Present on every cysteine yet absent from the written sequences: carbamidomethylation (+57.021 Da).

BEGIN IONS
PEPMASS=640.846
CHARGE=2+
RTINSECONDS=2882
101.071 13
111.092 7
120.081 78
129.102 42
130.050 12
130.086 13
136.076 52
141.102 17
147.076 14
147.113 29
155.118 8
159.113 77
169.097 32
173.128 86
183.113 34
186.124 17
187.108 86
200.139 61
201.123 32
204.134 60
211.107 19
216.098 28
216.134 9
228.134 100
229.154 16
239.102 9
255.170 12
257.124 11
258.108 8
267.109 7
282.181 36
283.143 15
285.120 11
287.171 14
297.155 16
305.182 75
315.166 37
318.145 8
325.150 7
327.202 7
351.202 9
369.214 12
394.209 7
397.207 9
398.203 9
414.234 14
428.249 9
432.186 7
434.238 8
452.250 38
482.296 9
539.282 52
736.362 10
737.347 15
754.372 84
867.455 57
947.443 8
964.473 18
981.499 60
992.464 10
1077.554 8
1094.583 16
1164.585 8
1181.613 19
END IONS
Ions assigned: 120.081 is immonium F; 129.102 is y1-H2O; 130.086 is y1-NH3; 147.113 is y1; 159.113 is a2; 169.097 is b2-H2O; 173.128 is internal SL-CO; 183.113 is internal SL-H2O; 186.124 is y2-H2O; 187.108 is b2; 200.139 is internal LN-CO; 201.123 is internal SL; 204.134 is y2; 216.098 is internal NT; 228.134 is internal LN; 282.181 is b3-H2O; 287.171 is y3-H2O; 297.155 is internal SLN-H2O; 305.182 is y3; 315.166 is internal SLN; 397.207 is b4-NH3; 414.234 is b4; 428.249 is internal SLNL; 434.238 is y4-H2O; 452.250 is y4; 539.282 is y5; 736.362 is y7-H2O; 737.347 is y7-NH3; 754.372 is y7; 867.455 is y8; 964.473 is y9-NH3; 981.499 is y9; 1077.554 is b10; 1094.583 is y10; 1164.585 is y11-NH3; 1181.613 is y11
Likeliest peptide: VSLNLNTSFTGK
Posterior probability: 99%
Elemental formula: C56H93N15O19; Share of listed intensity explained: 80%; Cleavages seen: 10 of 11; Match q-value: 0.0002; Observed mass: 1279.677 Da; Residues the ladder does not order: N6-T7

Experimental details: Sample origin: Synechococcus elongatus PCC 7942 = FACHB-805. Recorded for this sample: strain: PCC 7942; material: isolated thylakoid membranes; genotype: wild type; medium: BG11; treatment: growth light (40 µmol photons m-2 s-1); time: 14 days. Proteins were cut into peptides with trypsin. Spectrometer: Q Exactive.